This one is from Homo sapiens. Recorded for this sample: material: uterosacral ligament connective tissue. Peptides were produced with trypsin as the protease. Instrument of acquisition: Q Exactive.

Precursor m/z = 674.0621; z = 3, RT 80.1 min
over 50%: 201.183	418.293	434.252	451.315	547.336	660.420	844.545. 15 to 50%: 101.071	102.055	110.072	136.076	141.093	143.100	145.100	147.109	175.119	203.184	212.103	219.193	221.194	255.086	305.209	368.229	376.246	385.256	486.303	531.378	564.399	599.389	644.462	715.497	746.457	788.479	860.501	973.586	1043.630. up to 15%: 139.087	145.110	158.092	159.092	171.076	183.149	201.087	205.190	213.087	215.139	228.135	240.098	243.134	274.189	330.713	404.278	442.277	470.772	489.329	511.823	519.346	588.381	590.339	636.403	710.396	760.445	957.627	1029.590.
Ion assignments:
175.12	y1
385.26	y3
486.30	y4
599.39	y5
746.46	y6
860.50	y7
973.59	y8
434.25	b1
547.34	b2
660.42	b3
788.48	b4
158.09	y1-NH3
368.23	y3-NH3
1029.59	b7-H2O
519.35	a2
101.07	imm Q
102.06	imm E
Peptide call: [iTRAQ8plex]-ELIQTSALNFLTPLR
Probability correct: 0.99
Mods: an iTRAQ 8-plex tag on the N-terminus; Formula: C85[13C]7H154N23[15N]O26; Calculated monoisotopic mass: 2019.1671 Da; Bond coverage: 11 of 14; From protein: Endophilin-B1 (SH3GLB1, Q9Y371); Protein positions: 134-148; Species: Homo sapiens; Precursor neutral mass: 2019.164 Da; Residues the ladder does not order: T5-A7, P13-L14